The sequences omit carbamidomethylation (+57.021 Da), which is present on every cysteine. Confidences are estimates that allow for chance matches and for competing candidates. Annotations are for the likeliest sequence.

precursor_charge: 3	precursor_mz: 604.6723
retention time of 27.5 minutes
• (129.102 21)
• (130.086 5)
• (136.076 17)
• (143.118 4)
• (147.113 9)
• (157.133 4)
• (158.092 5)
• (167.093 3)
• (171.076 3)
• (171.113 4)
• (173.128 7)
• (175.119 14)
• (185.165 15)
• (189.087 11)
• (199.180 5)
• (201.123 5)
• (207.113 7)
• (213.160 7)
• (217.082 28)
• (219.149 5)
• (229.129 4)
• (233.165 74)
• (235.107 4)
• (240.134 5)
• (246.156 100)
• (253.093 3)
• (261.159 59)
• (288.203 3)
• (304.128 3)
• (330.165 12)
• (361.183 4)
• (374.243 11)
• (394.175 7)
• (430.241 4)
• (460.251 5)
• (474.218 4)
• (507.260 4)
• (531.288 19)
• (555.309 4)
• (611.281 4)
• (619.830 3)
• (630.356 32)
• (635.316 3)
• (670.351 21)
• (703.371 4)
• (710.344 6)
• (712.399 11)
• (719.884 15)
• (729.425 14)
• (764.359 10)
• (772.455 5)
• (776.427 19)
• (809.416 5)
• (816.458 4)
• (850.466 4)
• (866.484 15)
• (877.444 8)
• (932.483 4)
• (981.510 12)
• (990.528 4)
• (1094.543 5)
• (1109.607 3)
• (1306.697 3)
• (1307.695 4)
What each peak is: [(246.156, "y2"), (233.165, "a2"), (261.159, "b2"), (630.356, "y6"), (670.351, "y12++"), (531.288, "y5"), (776.427, "y14++"), (866.484, "y8"), (185.165, "internal-LV-CO"), (719.884, "y13++"), (175.119, "y1"), (729.425, "y7"), (981.510, "y9"), (374.243, "b3"), (712.399, "y7-NH3"), (173.128, "internal-VT-CO"), (213.160, "internal-LV"), (201.123, "internal-VT"), (158.092, "y1-NH3"), (460.251, "y4"), (229.129, "y2-NH3"), (555.309, "y10++"), (474.218, "internal-TEKD"), (143.118, "internal-VA-CO"), (361.183, "y3"), (171.113, "internal-VA"), (1109.607, "y10"), (253.093, "internal-DH"), (619.830, "y11++")]
Possible sequences:
1) LFLVTEKDHVVAVDAR 0.99
Modifications: none; Elemental formula: C82H134N22O24; Theoretical neutral mass: 1810.9941 Da; Cleavages seen: 14 of 15; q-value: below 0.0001; Protein: Outer membrane protein assembly factor BamB (yfgL, B6EGZ0); Precursor neutral mass: 1810.995 Da
Looks chimeric with: SELIEQLCSK [z=2] - y1 147.113, b2 217.082, b3 330.165, y3 394.175, y4 507.260, y5 635.316, y6 764.359, y7 877.444, y8 990.528

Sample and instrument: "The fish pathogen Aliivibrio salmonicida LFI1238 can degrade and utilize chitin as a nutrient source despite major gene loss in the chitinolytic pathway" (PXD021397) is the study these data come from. Biological source: Aliivibrio salmonicida LFI1238. Sample conditions: strain: LFI1238; medium: minimal medium with 1% beta-chitin as sole carbon source; time: mid-exponential phase. Protease used: trypsin. Run on Q Exactive, fragmented with HCD.